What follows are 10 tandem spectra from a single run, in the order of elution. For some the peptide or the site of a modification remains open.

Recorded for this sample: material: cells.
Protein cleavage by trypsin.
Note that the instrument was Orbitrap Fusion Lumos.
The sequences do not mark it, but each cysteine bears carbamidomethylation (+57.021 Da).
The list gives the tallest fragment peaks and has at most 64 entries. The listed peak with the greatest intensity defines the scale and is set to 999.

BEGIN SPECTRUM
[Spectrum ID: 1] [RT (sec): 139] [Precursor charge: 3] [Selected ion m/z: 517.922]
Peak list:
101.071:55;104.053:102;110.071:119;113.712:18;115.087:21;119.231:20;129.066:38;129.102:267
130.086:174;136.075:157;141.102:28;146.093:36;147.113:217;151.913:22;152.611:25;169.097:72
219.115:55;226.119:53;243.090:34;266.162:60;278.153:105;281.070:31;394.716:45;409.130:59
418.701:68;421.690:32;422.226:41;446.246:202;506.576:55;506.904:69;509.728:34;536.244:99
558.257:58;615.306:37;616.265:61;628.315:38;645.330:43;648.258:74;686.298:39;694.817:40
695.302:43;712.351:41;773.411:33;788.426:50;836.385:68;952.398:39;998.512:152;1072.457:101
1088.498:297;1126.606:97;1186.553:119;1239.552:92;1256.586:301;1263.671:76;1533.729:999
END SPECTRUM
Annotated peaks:
  147.113 y1 +K
  278.153 y2 +M
  446.246 y4 +PA
  645.330 y6 +QA
  773.411 y7 +Q
  998.512 y9 +PQ
  1126.606 y10 +K
  1263.671 y11 +H
  712.351 y12^2+ +C
  129.102 y1-18
  130.086 y1-17
  628.315 y6-17
  409.130 b3-17
  536.244 b4-18
  509.728 b8-17^2+
  1088.498 b9-18
  1186.553 b10-17
  1256.586 b11-18
  694.817 b12-17^2+
  101.071 a1
  141.102 internal-AP-28
  169.097 internal-AP
  226.119 internal-PQ
  266.162 internal-HK
  104.053 immonium M
  110.071 immonium H
Call: QCHKPQQQAPAMK, 0.99
Bonds covered: 9 of 12; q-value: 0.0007; Order not shown by the fragments: P5-Q6, Q8-A9, P10-A11

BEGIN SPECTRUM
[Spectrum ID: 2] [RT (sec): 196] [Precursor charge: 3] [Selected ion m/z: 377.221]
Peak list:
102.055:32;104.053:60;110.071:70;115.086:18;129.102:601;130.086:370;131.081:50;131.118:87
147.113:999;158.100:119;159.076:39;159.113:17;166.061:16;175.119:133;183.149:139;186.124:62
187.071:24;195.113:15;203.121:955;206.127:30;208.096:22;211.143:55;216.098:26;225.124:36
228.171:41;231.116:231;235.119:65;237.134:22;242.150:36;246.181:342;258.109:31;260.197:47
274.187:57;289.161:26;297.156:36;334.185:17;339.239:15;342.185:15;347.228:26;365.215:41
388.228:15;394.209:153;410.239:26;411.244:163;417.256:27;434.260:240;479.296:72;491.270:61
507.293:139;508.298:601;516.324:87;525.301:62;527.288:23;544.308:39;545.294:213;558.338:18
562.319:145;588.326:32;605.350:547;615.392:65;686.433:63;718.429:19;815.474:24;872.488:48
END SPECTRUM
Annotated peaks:
  175.119 y1 +R
  274.187 y2 +V
  411.244 y3 +H
  206.127 y3^2+
  508.298 y4 +P
  605.350 y5 +P
  718.429 y6 +L
  187.071 b2 +EG
  525.301 b5 +KPL
  491.270 y4-17
  588.326 y5-17
  297.156 b3-18
  394.209 b4-18
  507.293 b5-18
  102.055 a1
  159.076 a2
  334.185 internal-PHV
  339.239 internal-KPL
  110.071 immonium H
Call: EGKPLPPHVR, 0.99
Bonds covered: 7 of 9; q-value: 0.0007; Order not shown by the fragments: E1-G2, K3-P4

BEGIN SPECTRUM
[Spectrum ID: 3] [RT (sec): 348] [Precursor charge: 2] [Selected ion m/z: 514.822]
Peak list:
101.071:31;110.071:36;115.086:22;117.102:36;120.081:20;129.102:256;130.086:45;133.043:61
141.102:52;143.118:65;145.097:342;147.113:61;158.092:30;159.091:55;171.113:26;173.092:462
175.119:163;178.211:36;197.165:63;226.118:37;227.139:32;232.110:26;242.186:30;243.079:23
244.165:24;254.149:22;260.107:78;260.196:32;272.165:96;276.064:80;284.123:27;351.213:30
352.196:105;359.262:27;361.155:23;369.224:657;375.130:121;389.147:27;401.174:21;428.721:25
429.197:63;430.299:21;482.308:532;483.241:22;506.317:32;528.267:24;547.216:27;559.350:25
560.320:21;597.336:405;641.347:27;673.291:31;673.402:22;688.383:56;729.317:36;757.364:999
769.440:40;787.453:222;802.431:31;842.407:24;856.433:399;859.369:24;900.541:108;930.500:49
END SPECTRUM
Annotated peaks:
  147.113 y1 +K
  260.196 y2 +L
  359.262 y3 +V
  430.299 y4 +A
  559.350 y5 +E
  688.383 y6 +E
  787.453 y7 +V
  900.541 y8 +I
  242.186 b2 +KI
  769.440 b7
  129.102 y1-18
  130.086 y1-17
  227.139 b4-17^2+
  506.317 parent-17^2+
Call: KIVEEAVLK, 0.90
Bonds covered: 8 of 8; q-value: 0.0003; Order not shown by the fragments: none

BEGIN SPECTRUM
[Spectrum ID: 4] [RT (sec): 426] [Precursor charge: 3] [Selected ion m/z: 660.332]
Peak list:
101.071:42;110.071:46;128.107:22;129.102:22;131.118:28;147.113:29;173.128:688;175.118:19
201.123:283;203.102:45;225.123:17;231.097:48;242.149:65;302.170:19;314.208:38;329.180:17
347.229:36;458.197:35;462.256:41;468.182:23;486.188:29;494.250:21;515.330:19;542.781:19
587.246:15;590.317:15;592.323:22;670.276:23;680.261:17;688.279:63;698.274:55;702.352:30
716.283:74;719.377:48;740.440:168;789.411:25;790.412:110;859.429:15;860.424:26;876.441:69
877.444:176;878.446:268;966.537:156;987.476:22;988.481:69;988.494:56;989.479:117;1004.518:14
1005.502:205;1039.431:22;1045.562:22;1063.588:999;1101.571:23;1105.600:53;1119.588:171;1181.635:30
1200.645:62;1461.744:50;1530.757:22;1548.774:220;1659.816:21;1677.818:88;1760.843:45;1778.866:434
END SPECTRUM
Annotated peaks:
  175.118 y1 +R
  515.330 y5
  740.440 y7 +PQ
  966.537 y9 +PE
  1063.588 y10 +P
  1200.645 y11 +H
  1461.744 y14 +SSS
  1548.774 y15 +S
  1677.818 y16 +E
  1778.866 y17 +T
  201.123 b2 +TV
  302.170 b3 +T
  1530.757 y15-18
  1659.816 y16-18
  1760.843 y17-18
  173.128 a2
  203.102 internal-TE-28
  231.097 internal-TE
  101.071 immonium Q
  110.071 immonium H
Call: TVTESSSSHPPEPQGLGLR, 0.99
Bonds covered: 10 of 18; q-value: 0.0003; Order not shown by the fragments: T1-V2, P11-E12, P13-Q14, G15-L18

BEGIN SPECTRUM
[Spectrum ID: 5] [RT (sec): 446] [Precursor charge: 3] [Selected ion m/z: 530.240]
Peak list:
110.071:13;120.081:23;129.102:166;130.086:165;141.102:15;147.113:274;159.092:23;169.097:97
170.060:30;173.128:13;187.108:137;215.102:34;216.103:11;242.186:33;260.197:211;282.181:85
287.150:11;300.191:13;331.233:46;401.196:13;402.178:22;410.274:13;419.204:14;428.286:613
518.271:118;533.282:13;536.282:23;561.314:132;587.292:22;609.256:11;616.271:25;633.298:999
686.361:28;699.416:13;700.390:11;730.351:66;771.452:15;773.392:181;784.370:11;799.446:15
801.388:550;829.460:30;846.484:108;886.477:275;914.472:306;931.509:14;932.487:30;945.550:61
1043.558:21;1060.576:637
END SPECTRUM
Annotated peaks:
  147.113 y1 +K
  609.256 y5
  129.102 y1-18
  130.086 y1-17
  402.178 a3
  110.071 immonium H
  159.092 immonium W
Call: WENLSNHVTDMDK, 0.60

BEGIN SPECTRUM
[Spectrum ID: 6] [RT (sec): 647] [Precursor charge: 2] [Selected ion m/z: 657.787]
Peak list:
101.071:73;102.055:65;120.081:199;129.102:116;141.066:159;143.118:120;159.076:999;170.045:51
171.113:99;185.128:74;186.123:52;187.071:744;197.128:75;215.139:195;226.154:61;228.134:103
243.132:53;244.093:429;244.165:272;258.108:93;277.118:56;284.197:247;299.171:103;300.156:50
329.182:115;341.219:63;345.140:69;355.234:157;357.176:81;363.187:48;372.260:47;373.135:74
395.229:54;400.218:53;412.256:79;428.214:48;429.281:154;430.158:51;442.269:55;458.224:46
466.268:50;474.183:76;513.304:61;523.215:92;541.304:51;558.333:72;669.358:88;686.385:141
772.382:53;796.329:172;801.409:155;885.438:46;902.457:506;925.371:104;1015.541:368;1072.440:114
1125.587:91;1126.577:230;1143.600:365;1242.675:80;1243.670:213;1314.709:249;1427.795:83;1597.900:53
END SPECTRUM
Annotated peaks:
  363.187 y3 +TDK
  523.215 y4 +C
  796.329 y6 +SW
  925.371 y7 +E
  1072.440 y8 +F
  243.132 b2 +EL
  129.102 y1-18
  102.055 a1
  215.139 a2
  120.081 immonium F
Call: ELFESWCTDK, 0.90
Bonds covered: 5 of 9; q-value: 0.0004; Order not shown by the fragments: E1-L2, S5-W6, T8-K10

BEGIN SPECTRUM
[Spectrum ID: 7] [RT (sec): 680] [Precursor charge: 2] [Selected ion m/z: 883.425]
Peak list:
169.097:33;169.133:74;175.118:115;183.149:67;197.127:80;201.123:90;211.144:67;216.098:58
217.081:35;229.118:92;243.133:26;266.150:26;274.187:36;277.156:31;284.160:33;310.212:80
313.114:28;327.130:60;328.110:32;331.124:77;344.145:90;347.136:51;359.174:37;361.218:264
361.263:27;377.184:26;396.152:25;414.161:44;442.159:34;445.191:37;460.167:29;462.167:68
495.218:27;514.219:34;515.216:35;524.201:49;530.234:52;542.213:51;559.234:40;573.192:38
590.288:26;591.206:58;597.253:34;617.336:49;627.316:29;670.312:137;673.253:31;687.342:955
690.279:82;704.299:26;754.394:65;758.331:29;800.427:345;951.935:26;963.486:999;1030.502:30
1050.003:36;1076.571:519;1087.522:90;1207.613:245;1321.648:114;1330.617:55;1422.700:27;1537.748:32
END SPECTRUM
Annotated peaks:
  175.118 y1 +R
  274.187 y2 +V
  361.218 y3 +S
  590.288 y5 +ND
  687.342 y6 +P
  800.427 y7 +I
  963.486 y8 +Y
  1076.571 y9 +I
  1207.613 y10 +M
  1321.648 y11 +N
  1422.700 y12 +T
  229.118 b2 +VE
  344.145 b3 +D
  445.191 b4 +T
  559.234 b5 +N
  690.279 b6 +M
  670.312 y6-17
  542.213 b5-17
  673.253 b6-17
  201.123 a2
  183.149 internal-IP-28
  211.144 internal-IP
  216.098 internal-TN
  217.081 internal-DT
  277.156 internal-IY
  313.114 internal-DTN-18
  327.130 internal-PND
  331.124 internal-DTN
  347.136 internal-TNM
  359.174 internal-NMI
  414.161 internal-PNDS
  460.167 internal-EDTN
  462.167 internal-DTNM
Call: VEDTNMIYIPNDSVR, 0.99
Bonds covered: 12 of 14; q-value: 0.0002; Order not shown by the fragments: V1-E2, N11-D12

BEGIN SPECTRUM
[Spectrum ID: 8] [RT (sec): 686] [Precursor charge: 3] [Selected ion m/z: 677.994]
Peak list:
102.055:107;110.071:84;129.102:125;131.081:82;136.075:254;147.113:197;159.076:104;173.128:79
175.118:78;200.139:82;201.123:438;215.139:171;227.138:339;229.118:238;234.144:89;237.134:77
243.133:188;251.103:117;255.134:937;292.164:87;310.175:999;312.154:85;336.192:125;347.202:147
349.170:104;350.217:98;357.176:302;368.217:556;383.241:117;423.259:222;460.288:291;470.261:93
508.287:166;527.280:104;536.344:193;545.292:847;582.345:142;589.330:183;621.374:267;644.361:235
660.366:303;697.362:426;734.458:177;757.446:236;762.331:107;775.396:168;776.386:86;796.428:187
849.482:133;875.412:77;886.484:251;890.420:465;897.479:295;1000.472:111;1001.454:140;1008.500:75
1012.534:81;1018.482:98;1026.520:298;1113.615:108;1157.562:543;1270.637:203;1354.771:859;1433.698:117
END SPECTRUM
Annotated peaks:
  147.113 y1 +K
  383.241 y3 +HV
  697.362 y6 +DAQ
  796.428 y7 +V
  897.479 y8 +T
  1026.520 y9 +E
  1157.562 y10 +M
  1270.637 y11 +I
  1433.698 y12 +Y
  229.118 b2 +VE
  762.331 b7
  875.412 b8 +I
  129.102 y1-18
  1008.500 y9-18
  201.123 a2
  102.055 immonium E
  110.071 immonium H
  136.075 immonium Y
Call: VEGPSEYIMETVDAQHVK, 0.99
Bonds covered: 10 of 17; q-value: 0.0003; Order not shown by the fragments: V1-E2, G3-E6, D13-Q15, H16-V17

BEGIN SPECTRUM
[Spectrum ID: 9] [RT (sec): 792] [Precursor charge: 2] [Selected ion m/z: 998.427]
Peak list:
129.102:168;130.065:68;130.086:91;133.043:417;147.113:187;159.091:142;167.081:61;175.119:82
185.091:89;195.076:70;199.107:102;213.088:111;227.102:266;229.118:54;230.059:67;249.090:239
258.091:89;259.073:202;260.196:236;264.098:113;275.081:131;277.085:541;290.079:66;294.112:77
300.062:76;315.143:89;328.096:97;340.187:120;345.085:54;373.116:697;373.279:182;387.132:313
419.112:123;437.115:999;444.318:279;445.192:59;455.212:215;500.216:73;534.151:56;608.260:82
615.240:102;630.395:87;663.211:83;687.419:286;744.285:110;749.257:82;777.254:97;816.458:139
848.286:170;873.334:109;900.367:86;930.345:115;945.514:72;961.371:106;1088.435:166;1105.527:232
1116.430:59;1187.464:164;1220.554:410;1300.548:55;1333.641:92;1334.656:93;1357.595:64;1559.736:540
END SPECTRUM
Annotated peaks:
  147.113 y1 +K
  260.196 y2 +L
  373.279 y3 +L
  444.318 y4 +A
  630.395 y5 +W
  687.419 y6 +G
  816.458 y7 +E
  1105.527 y9 +CE
  1220.554 y10 +D
  1333.641 y11 +I
  1559.736 y13 +PE
  277.085 b2 +M[Oxidation]E
  437.115 b3 +C
  663.211 b5 +PE
  129.102 y1-18
  130.086 y1-17
  213.088 b2-64
  259.073 b2-18
  373.116 b3-64
  249.090 a2
  199.107 internal-PE-28
  227.102 internal-PE
  229.118 internal-ID
  258.091 internal-CP
  290.079 internal-EC
  315.143 internal-GWA
  340.187 internal-PEI
  387.132 internal-ECP
  455.212 internal-PEID
  500.216 internal-CPEI
  534.151 internal-DCEE
  615.240 internal-PEIDC
  744.285 internal-PEIDCE
  133.043 immonium C(cam)
  159.091 immonium W
  1334.656 y11 isotope
Call: M[Oxidation]ECPEIDCEEGWALLK, 0.99
Bonds covered: 12 of 15; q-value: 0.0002; Order not shown by the fragments: M1-E2, P4-E5, C8-E9

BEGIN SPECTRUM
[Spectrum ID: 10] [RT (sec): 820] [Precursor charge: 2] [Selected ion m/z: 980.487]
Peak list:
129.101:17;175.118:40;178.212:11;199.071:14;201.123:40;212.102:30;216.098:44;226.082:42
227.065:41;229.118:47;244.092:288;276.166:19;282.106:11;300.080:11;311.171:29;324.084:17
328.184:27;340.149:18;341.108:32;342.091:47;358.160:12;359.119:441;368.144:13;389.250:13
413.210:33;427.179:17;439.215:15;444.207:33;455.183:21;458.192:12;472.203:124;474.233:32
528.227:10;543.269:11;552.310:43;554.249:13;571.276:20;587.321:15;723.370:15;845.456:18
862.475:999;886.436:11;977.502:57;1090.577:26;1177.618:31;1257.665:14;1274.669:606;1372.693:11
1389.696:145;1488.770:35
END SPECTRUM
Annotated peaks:
  175.118 y1 +R
  276.166 y2 +T
  389.250 y3 +I
  552.310 y4 +Y
  862.475 y7 +PNV
  977.502 y8 +D
  1090.577 y9 +L
  1177.618 y10 +S
  1274.669 y11 +P
  1389.696 y12 +D
  1488.770 y13 +V
  244.092 b2 +NE
  359.119 b3 +D
  472.203 b4 +L
  571.276 b5 +V
  845.456 y7-17
  226.082 b2-18
  227.065 b2-17
  341.108 b3-18
  342.091 b3-17
  554.249 b5-17
  216.098 a2
  444.207 a4
  201.123 internal-SL
  212.102 internal-PN
  229.118 internal-DL
  311.171 internal-PNV
  328.184 internal-DLV
  340.149 internal-EDL-18
  358.160 internal-EDL
  474.233 internal-PNVY
  587.321 internal-PNVYI
Call: NEDLVDPSLDPNVYITR, 0.99
Bonds covered: 13 of 16; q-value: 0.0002; Order not shown by the fragments: N1-E2, P11-V13